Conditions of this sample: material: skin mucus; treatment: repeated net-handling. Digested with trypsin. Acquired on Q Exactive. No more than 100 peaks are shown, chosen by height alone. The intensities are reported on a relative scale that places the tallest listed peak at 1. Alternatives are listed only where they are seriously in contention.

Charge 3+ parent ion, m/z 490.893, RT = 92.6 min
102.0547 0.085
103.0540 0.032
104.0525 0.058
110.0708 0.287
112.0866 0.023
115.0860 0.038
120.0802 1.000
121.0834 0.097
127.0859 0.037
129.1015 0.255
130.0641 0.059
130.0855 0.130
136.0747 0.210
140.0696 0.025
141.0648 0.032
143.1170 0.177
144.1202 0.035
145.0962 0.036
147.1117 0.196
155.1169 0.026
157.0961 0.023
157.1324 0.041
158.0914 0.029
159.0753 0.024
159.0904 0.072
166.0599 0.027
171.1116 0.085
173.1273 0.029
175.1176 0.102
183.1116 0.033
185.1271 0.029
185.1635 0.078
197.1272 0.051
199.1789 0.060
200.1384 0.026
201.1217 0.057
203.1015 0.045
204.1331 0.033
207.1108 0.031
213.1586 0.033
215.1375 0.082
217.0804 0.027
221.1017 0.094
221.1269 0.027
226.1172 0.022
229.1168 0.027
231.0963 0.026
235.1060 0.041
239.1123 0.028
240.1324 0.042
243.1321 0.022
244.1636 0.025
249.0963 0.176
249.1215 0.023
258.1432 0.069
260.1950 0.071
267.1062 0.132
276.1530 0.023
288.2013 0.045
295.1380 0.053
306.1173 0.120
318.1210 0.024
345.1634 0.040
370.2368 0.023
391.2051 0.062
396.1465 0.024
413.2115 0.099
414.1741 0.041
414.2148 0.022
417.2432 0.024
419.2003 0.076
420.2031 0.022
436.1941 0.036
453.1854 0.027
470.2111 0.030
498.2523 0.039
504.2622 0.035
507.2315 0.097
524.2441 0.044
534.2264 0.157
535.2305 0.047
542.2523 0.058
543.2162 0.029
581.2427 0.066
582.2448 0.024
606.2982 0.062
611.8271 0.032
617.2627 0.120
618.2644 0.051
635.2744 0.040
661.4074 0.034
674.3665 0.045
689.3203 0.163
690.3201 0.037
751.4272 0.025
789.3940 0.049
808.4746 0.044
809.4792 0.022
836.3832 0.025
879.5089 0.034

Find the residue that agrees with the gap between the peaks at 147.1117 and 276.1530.
Between the peaks lies a gap of 129.0413, matching glutamate (E), for which the residue mass is 129.0426.

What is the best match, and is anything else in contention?
#1 (pyro)-QHGLDTFFEHEK 0.99

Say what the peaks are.
147.1117 → y_1
276.1530 → y_2
413.2115 → y_3
207.1108 → y_3²⁺
542.2523 → y_4
689.3203 → y_5
345.1634 → y_5²⁺
836.3832 → y_6
249.0963 → b_2
306.1173 → b_3
419.2003 → b_4
534.2264 → b_5
635.2744 → b_6
129.1015 → y_1-H2O
130.0855 → y_1-NH3
258.1432 → y_2-H2O
524.2441 → y_4-H2O
617.2627 → b_6-H2O
221.1017 → a_2
391.2051 → a_4
143.1170 → internal-GL-CO
171.1116 → internal-GL
201.1217 → internal-LD-CO
217.0804 → internal-DT
221.1269 → internal-TF-CO
229.1168 → internal-LD
239.1123 → internal-EH-CO
249.1215 → internal-TF
267.1062 → internal-EH
396.1465 → internal-EHE
414.1741 → internal-FEH
543.2162 → internal-FEHE
102.0547 → imm E
110.0708 → imm H
120.0802 → imm F
121.0834 → imm F 13C
144.1202 → internal-GL-CO 13C
414.2148 → y_3 13C
420.2031 → b_4 13C
535.2305 → b_5 13C
618.2644 → b_6-H2O 13C
690.3201 → y_5 13C

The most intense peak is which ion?
The ion observed at m/z 120.0802 is imm F. It represents the immonium ion of phenylalanine.

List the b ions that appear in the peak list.
b2, b3, b4, b5 and b6.

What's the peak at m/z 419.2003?
The ion observed at m/z 419.2003 is b_4. It represents the first 4 residues (QHGL), charge 1+.

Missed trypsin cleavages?
None present.